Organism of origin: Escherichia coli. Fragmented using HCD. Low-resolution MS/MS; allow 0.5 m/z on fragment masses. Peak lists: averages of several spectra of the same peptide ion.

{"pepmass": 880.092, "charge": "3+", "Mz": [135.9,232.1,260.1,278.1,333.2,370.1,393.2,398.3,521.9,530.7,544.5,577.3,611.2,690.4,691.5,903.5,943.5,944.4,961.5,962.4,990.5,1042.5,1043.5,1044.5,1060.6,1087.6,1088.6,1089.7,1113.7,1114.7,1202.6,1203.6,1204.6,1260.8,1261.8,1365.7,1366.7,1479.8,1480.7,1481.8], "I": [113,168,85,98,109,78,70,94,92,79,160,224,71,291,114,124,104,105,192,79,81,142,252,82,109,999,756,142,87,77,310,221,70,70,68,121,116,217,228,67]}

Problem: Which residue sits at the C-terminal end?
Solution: Arginine, R.

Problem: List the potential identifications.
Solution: QMIDSAGSGNVVNYDPSNVIMLTGR [very strong, 99%]

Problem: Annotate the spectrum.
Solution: y2 at 232.1, b2 at 260.1, y3 at 333.2, b11(2+) at 530.7, y10(2+) at 544.5, y5 at 577.3, y6 at 690.4, y6 M+1 at 691.5, y8 at 903.5, b10-18 at 943.5, b10-17 at 944.4, b10 at 961.5, b10 M+1 at 962.4, y9 at 990.5, b11-18 at 1042.5, b11-17 at 1043.5, b11-17 M+1 at 1044.5, b11 at 1060.6, y10 at 1087.6, y10 M+1 at 1088.6, y11 at 1202.6, y11 M+1 at 1203.6, y12 at 1365.7, y12 M+1 at 1366.7, y13 at 1479.8, y13 M+1 at 1480.7

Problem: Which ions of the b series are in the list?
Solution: b2, b10 and b11.